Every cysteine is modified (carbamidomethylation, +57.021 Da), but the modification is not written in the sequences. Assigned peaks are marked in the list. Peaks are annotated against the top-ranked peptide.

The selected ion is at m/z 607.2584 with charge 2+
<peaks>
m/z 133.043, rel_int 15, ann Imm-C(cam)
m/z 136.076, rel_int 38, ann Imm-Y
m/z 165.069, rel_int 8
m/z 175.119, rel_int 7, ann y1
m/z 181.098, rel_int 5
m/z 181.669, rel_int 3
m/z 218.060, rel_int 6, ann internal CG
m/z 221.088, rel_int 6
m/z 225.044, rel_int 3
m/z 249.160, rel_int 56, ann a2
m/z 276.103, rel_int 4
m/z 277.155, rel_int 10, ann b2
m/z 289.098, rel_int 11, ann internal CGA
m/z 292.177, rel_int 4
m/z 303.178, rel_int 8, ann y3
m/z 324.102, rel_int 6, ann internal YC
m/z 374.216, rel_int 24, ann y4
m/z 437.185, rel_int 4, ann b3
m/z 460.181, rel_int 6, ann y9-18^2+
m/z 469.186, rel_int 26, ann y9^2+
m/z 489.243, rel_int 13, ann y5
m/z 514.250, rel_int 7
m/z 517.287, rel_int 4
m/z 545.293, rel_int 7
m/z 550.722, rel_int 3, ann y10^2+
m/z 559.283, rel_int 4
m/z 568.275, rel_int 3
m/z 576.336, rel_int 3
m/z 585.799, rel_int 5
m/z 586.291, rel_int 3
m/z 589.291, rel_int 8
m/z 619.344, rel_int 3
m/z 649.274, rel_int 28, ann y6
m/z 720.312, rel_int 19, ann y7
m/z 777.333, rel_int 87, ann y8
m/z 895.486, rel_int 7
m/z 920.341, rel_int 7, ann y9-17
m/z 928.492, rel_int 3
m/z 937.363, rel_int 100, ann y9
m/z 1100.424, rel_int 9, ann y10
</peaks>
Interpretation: LYCGACDAGAR (prob. 99%)
Modifications: only the fixed ones
Molecular formula: C48H76N16O17S2
Calculated monoisotopic mass: 1212.5016 Da
Precursor mass error: +0.6 ppm
Share of listed intensity explained: 84%
Cleavages seen: 9 of 10
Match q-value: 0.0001
Protein: Probable nicotinate-nucleotide adenylyltransferase (nadD, P9WJJ5)
Protein positions: 193-203
Measured neutral mass: 1212.502 Da

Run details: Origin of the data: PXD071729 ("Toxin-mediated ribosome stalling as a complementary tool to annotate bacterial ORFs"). The specimen is from Mycobacterium tuberculosis H37Rv. The proteins underwent trypsin digestion. Tandem mass spectra were obtained on Orbitrap Eclipse.